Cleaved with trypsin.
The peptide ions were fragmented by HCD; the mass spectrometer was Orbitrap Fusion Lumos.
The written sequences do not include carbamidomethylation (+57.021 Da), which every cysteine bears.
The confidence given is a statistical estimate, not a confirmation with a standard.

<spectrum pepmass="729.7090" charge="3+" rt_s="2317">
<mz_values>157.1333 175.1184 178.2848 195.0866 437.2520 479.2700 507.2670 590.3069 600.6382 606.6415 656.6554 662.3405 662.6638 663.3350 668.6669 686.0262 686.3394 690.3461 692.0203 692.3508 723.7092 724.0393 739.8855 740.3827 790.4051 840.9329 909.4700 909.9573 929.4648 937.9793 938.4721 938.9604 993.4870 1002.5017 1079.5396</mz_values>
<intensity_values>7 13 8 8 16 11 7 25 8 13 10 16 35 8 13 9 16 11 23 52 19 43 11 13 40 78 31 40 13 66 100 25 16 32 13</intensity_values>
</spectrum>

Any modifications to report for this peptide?
None to report.

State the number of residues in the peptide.
19 residues in total.

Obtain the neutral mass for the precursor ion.
2186.105 Da, the result of (m/z minus 1.00728) times 3.

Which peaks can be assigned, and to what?
840.93 -> y14++ | 937.98 -> y16++ | 692.35 -> y18+++ isotope | 724.04 -> parent-NH3+++ | 790.41 -> y13++ | 909.47 -> y15++ | 590.31 -> y9++ | 692.02 -> y18+++ | 723.71 -> parent-H2O+++ | 437.25 -> y3 | 993.49 -> y17-NH3++ | 175.12 -> y1 | 929.46 -> y16-NH3++ | 740.38 -> y12++ isotope | 479.27 -> a5 | 690.35 -> y11++ | 739.89 -> y12++ | 195.09 -> internal-GH | 507.27 -> b5 | 157.13 -> a2

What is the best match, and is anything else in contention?
LAQGHTTVAELTQREDVYR (confidence 0.99)